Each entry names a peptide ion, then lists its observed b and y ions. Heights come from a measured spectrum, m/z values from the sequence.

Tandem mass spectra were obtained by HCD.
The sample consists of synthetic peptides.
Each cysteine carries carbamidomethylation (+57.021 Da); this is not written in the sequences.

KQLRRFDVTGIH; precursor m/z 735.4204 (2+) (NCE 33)
	(156.077 999) (y1)
	(269.161 70) (y2)
	(326.182 80) (y3)
	(427.230 70) (y4)
	(472.775 340) (b7 2+)
	(522.309 30) (b8 2+)
	(526.298 120) (y5)
	(572.833 20) (b9 2+)
	(601.344 240) (b10 2+)
	(607.344 10) (y10 2+)
	(657.886 170) (b11 2+)
	(682.447 20) (b5)
	(788.394 10) (y7)
	(944.542 110) (b7)

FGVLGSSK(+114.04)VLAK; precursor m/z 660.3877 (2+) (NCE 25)
	(147.113 110) (y1)
	(205.097 130) (b2)
	(218.150 70) (y2)
	(304.166 539) (b3)
	(331.234 70) (y3)
	(417.250 130) (b4)
	(430.302 30) (y4)
	(474.271 30) (b5)
	(508.809 290) (y9 2+)
	(558.343 120) (y10 2+)
	(586.854 120) (y11 2+)
	(672.440 60) (y5)
	(759.472 110) (y6)
	(846.504 190) (y7)
	(890.473 30) (b8)
	(903.526 999) (y8)
	(989.541 70) (b9)
	(1016.610 430) (y9)
	(1102.625 80) (b10)
	(1173.663 100) (b11)

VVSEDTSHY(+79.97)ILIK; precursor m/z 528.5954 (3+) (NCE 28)
	(147.113 150) (y1)
	(199.144 130) (b2)
	(260.197 80) (y2)
	(373.281 10) (y3)
	(433.730 20) (y6 2+)
	(527.770 50) (y8 2+)
	(585.284 90) (y9 2+)
	(649.805 60) (y10 2+)
	(693.321 999) (y11 2+)
	(729.395 20) (y5)
	(742.855 220) (y12 2+)
	(953.486 40) (y7)
	(1169.560 20) (y9)

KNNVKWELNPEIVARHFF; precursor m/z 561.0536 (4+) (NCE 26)
	(553.288 333) (y13 3+)
	(558.303 666) (y9 2+)
	(563.804 666) (b9 2+)
	(643.687 999) (b16 3+)
	(676.852 666) (b11 2+)
	(677.352 999) (y5)
	(705.037 666) (y17 3+)
	(776.420 333) (y6)

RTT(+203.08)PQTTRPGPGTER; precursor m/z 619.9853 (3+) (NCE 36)
	(175.119 999) (y1)
	(258.156 50) (b2)
	(280.145 20) (y5 2+)
	(304.162 30) (y2)
	(357.182 100) (y7 2+)
	(485.757 60) (y9 2+)
	(559.283 140) (y5)
	(573.299 200) (b8 2+)
	(600.310 140) (y11 2+)
	(616.305 30) (y6)
	(648.836 170) (y12 2+)
	(650.336 60) (b10 2+)
	(659.336 20) (b4)
	(713.358 819) (y7)
	(727.373 70) (b12 2+)
	(777.897 70) (b13 2+)
	(787.394 20) (b5)
	(800.900 200) (y13 2+)
	(842.418 709) (b14 2+)
	(851.424 699) (y14 2+)